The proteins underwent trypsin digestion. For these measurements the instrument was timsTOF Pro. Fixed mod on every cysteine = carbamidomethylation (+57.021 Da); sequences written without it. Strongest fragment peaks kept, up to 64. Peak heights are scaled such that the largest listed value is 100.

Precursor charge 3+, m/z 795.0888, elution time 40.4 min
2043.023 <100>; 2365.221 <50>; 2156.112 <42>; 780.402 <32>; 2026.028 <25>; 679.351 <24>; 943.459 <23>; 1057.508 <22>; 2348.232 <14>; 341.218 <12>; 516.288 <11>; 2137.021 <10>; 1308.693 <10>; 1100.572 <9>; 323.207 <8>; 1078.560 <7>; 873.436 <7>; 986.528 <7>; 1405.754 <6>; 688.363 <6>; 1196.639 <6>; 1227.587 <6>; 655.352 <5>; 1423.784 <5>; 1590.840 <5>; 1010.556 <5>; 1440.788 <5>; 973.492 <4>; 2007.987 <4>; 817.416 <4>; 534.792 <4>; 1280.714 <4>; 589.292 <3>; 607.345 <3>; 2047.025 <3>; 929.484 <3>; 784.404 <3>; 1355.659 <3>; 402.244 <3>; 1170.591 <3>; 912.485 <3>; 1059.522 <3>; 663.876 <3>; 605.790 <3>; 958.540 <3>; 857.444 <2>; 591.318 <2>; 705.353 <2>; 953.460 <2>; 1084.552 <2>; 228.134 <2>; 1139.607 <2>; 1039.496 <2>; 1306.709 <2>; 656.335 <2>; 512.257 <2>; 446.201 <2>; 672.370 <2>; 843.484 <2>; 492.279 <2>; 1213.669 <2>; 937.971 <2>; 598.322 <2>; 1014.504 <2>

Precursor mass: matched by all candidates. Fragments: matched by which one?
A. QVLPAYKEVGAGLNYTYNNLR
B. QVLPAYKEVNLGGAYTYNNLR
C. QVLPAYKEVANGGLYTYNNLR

Chosen: A (QVLPAYKEVGAGLNYTYNNLR). b and y ions that find a matching peak: 19 for A, 16 for B and 17 for C.

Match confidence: 0.99
Identified fragments: y3 +NLR 402.244, y4 +N 516.288, y5 +Y 679.351, y6 +T 780.402, y7 +Y 943.459, y8 +N 1057.508, y9 +L 1170.591, y12 +GAG 1355.659, y16^2+ 937.971, y17^2+ +A 973.492, y18 +P 2043.023, y19 +L 2156.112, y19^2+ 1078.560, b2 +QV 228.134, b3 +L 341.218, b6 +PAY 672.370, b12 1213.669, b13^2+ +L 663.876, b14 +N 1440.788, y8-H2O 1039.496, y10-NH3^2+ 605.790, b3-H2O 323.207, b5-NH3 492.279, b6-NH3 655.352, b8-NH3 912.485, b9-H2O 1010.556, b10-NH3^2+ 534.792, b11-NH3 1139.607, b12-NH3 1196.639, b12-H2O^2+ 598.322, internal PAYKEV 688.363